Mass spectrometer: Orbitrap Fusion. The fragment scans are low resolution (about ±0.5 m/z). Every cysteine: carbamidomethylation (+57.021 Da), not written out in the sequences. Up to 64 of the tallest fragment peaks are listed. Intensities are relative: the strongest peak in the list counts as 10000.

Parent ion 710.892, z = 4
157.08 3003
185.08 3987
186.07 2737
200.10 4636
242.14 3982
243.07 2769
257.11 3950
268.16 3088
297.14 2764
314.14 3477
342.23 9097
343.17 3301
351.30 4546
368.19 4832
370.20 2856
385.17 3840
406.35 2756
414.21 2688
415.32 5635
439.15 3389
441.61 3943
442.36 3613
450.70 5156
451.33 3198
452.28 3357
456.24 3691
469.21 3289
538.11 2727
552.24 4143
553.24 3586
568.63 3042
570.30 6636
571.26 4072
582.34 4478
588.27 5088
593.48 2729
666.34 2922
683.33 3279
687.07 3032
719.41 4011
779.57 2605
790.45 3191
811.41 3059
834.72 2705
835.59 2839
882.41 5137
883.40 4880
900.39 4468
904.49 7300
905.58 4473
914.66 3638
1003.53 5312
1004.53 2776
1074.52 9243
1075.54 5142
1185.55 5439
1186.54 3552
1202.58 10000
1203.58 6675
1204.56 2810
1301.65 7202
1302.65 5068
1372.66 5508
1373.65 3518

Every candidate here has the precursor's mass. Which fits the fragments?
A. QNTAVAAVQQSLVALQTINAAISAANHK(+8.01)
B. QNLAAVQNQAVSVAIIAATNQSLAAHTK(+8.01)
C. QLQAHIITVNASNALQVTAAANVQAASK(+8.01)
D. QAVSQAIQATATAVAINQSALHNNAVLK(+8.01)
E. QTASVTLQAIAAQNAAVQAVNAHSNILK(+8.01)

Answer: E
b and y ions with a match: 7 for A, 5 for B, 10 for C, 10 for D and 17 for E.

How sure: very strong
Assignments:
268.16,y(2)
370.20,b(4)-H2O
469.21,b(5)-H2O
538.11,y(10)++
582.34,y(5)
588.27,b(6)
683.33,b(7)-H2O
719.41,y(6)
779.57,y(15)++
790.45,y(7)
834.72,y(16)-H2O++ or y(16)-NH3++
882.41,b(9)-H2O
900.39,b(9)
904.49,y(8)
905.58,y(8) isotope
914.66,y(18)++
1003.53,y(9)
1004.53,y(9) isotope
1074.52,y(10)
1075.54,y(10) isotope
1202.58,y(11)
1203.58,y(11) isotope
1301.65,y(12)
1302.65,y(12) isotope
1372.66,y(13)
1373.65,y(13) isotope